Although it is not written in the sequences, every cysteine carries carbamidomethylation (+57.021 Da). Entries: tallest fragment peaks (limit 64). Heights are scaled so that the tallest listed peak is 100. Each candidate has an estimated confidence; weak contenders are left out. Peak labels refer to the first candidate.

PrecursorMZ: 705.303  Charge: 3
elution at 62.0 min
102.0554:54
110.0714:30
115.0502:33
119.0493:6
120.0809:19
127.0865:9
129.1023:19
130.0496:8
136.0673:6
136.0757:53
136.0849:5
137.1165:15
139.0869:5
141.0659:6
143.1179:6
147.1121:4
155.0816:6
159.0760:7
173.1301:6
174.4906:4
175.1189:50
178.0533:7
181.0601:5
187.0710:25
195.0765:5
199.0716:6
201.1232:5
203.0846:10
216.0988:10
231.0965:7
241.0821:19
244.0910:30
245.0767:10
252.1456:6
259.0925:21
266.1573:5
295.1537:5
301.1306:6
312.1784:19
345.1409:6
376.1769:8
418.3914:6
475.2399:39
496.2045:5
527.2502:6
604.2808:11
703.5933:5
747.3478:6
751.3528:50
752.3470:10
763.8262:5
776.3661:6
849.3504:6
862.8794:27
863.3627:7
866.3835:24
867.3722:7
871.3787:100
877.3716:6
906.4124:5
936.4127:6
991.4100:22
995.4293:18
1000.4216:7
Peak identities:
| m/z | ion |
|---|---|
| 871.3787 | y14++ |
| 102.0554 | Imm-E |
| 136.0757 | Imm-Y |
| 751.3528 | y5+ |
| 175.1189 | y1+ |
| 475.2399 | y3+ |
| 115.0502 | b2+ |
| 244.0910 | b3+ |
| 110.0714 | Imm-H |
| 862.8794 | y14-NH3++ |
| 187.0710 | int. GE |
| 866.3835 | y6+ |
| 991.4100 | y16-H2O++ |
| 259.0925 | int. EE |
| 120.0809 | Imm-F |
| 312.1784 | y2+ |
| 241.0821 | int. EE-H2O |
| 995.4293 | y7+ |
| 604.2808 | y4+ |
| 216.0988 | a3+ |
| 245.0767 | int. ED |
| 127.0865 | int. PG-CO |
| 376.1769 | y5++ |
| 231.0965 | int. EE-CO |
| 159.0760 | int. GE-CO |
| 1000.4216 | y16++ |
| 849.3504 | y6-NH3+ |
| 155.0816 | int. PG |
| 301.1306 | int. YH |
| 295.1537 | y2-NH3+ |
Peptide call: GGEEPGRSYGEEDFEYHR
Probability correct: 99%
Modified residues: none | Bond coverage: 10 of 17 | Neutral mass: 2112.887 Da | Order taken from the database: P5-E11

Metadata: Species: Homo sapiens. Sample details: material: breast tumour tissue (FFPE) spiked with super-SILAC mix. The peptides result from digestion with trypsin. Fragmented by HCD.